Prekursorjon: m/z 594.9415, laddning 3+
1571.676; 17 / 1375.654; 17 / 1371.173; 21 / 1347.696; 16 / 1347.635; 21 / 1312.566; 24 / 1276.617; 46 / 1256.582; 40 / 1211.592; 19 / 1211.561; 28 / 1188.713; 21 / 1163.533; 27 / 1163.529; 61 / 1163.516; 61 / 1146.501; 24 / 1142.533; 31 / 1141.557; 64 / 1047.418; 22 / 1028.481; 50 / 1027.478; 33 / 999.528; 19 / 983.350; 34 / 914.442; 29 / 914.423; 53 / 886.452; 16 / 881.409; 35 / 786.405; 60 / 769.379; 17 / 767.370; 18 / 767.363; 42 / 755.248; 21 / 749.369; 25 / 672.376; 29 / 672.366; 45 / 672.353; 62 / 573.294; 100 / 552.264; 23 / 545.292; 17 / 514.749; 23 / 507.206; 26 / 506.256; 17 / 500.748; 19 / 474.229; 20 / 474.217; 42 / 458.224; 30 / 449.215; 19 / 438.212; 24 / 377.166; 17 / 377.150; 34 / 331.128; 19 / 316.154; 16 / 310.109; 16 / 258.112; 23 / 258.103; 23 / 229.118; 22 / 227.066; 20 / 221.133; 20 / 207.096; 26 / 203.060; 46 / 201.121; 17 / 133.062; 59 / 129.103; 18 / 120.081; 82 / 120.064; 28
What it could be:
  KETDVVNFDDIASSEN [0.99]
Modified residues: none; Molecular formula: C74H115N19O32; Calculated monoisotopic mass: 1781.7956 Da; Protein match: CD2-associated protein (CD2AP, Q9Y5K6); Residues: 470-485; Taxon: Homo sapiens; Order taken from the database: K1-D4, F8-D10, S13-E15
Peak labels:
immonium F 120.081
y(1) 133.062
int TDV 316.154
y(3)-H2O 331.128
int NFD 377.150
b(8)-H2O(2+) 458.224
b(4) 474.217
y(5) 507.206
a(5) 545.292
b(5) 573.294
b(6) 672.353
b(7)-NH3 769.379
b(7) 786.405
b(10)-NH3 1146.501
b(10) 1163.516
b(11) 1276.617
b(12) 1347.635

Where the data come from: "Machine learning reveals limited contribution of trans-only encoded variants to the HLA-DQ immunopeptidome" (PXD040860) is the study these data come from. The specimen is from Homo sapiens. Sample conditions: run type: fraction series; strain: IHW09061; material: HLA-homozygous B lymphoblastoid cells; medium: RPMI with 15% fetal bovine serum and sodium pyruvate; extract: HLA-DQ-bound peptides (SPVL3 antibody affinity eluate); fraction: RP-HPLC fraction 20. Protease treatment was omitted before the peptides were measured. Instrument | TripleTOF 5600.